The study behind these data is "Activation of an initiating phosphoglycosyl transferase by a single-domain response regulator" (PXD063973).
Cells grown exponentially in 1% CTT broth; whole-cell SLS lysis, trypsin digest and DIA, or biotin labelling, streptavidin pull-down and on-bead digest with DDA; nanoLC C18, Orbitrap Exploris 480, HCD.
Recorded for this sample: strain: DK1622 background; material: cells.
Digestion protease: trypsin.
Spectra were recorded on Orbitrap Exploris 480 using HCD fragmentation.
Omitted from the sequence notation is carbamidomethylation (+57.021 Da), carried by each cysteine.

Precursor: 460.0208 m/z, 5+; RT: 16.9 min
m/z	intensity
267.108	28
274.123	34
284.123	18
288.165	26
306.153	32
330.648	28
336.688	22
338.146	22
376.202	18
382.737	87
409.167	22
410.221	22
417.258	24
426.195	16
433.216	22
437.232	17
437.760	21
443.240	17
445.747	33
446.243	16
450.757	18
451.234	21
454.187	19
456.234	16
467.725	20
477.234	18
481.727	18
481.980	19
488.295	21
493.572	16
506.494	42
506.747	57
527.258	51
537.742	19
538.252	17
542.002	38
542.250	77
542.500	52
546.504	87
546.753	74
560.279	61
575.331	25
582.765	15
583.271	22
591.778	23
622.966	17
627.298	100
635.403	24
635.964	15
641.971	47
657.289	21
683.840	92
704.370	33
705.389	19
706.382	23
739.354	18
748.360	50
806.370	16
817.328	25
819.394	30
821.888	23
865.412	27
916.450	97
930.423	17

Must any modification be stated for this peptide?
No.

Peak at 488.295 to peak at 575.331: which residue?
gap=87.036; residue=serine (S); residue mass=87.032

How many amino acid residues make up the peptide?
20 residues long.

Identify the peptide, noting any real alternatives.
1. ICVGHSFELAEHPDESANRK 0.99

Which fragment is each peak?
  627.30 y11^2+
  916.45 y8
  683.84 y12^2+
  527.26 y9^2+
  748.36 y13^2+
  641.97 y17^3+
  274.12 b2
  704.37 y6
  306.15 y8^3+
  819.39 y7
  267.11 internal EH
  865.41 y15^2+
  288.17 y5^2+
  575.33 y5
  417.26 y3
  591.78 y10^2+
  821.89 y14^2+
  583.27 y10-NH3^2+
  338.15 internal AEH
  451.23 internal LAEH
  488.30 y4
  454.19 internal CVGH
  477.23 internal SFEL
  739.35 b13^2+
  622.97 y16^3+
  930.42 b8
  456.23 y12^3+

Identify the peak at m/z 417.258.
You are looking at y3 at m/z 417.258, which corresponds to the last 3 residues (NRK), charge 1+.